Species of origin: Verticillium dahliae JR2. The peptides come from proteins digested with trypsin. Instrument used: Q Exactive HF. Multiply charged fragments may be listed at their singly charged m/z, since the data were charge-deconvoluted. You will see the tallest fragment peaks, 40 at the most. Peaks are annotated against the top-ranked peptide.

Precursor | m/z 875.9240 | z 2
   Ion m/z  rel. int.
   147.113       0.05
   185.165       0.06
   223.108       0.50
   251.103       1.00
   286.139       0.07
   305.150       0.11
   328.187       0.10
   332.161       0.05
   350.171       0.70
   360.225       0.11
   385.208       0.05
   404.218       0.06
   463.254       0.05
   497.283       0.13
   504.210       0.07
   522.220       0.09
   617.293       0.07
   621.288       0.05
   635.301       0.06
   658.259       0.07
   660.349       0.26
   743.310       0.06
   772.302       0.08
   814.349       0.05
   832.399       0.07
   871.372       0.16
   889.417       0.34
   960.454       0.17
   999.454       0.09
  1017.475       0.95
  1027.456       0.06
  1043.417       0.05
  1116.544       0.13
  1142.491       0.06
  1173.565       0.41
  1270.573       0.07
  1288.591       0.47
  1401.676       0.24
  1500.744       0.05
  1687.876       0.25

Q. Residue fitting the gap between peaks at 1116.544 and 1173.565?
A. It works out to 57.021, which fits glycine (G) (residue mass 57.021).

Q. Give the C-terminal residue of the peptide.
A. Lysine (K).

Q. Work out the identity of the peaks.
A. 147.113 [y1] | 223.108 [a2] | 251.103 [b2] | 286.139 [int IDG] | 328.187 [int VID] | 332.161 [b3-H2O] | 350.171 [b3] | 360.225 [y3] | 385.208 [int VIDG] | 463.254 [b4] | 497.283 [y4] | 617.293 [b6-H2O] | 635.301 [b6] | 660.349 [y5] | 832.399 [y7] | 889.417 [y8] | 960.454 [y9] | 1017.475 [y10] | 1116.544 [y11] | 1173.565 [y12] | 1270.573 [y13-H2O] | 1288.591 [y13] | 1401.676 [y14] | 1500.744 [y15]

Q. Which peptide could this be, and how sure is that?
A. SYVIDGVGAGGDYHNVK, probability 0.99

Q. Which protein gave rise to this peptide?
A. Mandelate racemase/muconate lactonizing enzyme C-terminal domain-containing protein (VDGE_06701, A0A444RVY2), residues 16 to 32 (shared; other genes: 1).

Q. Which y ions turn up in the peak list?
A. y1, y3, y4, y5, y7, y8, y9, y10, y11, y12, y13, y14 and y15.